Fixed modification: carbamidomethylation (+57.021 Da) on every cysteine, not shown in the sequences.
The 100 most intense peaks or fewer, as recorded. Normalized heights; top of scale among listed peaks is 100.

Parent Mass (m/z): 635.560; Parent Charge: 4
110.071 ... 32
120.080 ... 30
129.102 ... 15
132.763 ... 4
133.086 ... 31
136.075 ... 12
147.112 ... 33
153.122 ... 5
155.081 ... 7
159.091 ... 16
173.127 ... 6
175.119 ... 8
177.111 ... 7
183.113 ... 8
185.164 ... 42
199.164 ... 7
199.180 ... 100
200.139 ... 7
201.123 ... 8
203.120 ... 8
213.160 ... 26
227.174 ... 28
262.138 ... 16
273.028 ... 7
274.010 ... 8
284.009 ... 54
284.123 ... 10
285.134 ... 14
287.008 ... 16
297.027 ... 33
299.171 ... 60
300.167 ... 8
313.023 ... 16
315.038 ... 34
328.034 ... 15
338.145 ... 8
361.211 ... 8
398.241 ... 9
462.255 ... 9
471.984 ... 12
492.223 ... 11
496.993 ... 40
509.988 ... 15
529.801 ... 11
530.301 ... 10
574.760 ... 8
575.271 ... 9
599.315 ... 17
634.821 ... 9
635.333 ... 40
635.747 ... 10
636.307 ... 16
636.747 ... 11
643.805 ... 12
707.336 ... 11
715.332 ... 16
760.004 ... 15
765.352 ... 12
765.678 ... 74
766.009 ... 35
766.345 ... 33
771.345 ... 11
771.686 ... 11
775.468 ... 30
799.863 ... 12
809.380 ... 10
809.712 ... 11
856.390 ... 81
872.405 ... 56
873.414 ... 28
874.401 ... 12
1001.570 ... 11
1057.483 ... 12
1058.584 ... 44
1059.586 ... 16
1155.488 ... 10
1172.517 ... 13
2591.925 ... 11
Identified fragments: y1+ (147.112), y2+ (262.138), y3+ (361.211), y4+ (462.255), y5+ (599.315), y5++ (300.167), y8+ (872.405), y10+ (1057.483), y11+ (1172.517), y14++ (715.332), y20+++ (771.345), b2+ (227.174), b15+++ (575.271), y1-H2O+ (129.102), y9-NH3++ (492.223), y11-NH3+ (1155.488), y15-NH3++ (799.863), a2+ (199.180), H immonium (110.071), F immonium (120.080), W immonium (159.091), y20+++ 13C (771.686), y8+ 13C (873.414)
Possible sequences:
1. LIQFHFHWGSLDGQGSEHTVDK with an M+1 precursor (90%)
PTMs: none; Elemental formula: C115H164N32O34; Theoretical neutral mass: 2537.2088 Da; Bond coverage: 11 of 21; Protein's organism: Homo sapiens; Observed mass: 2538.211 Da (M+1 peak); Stretches of unproven order: Q3-W8, G9-L11, G13-Q14, S16-E17

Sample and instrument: Sample origin: Homo sapiens. The protease here was trypsin. Which fragmentation method? HCD.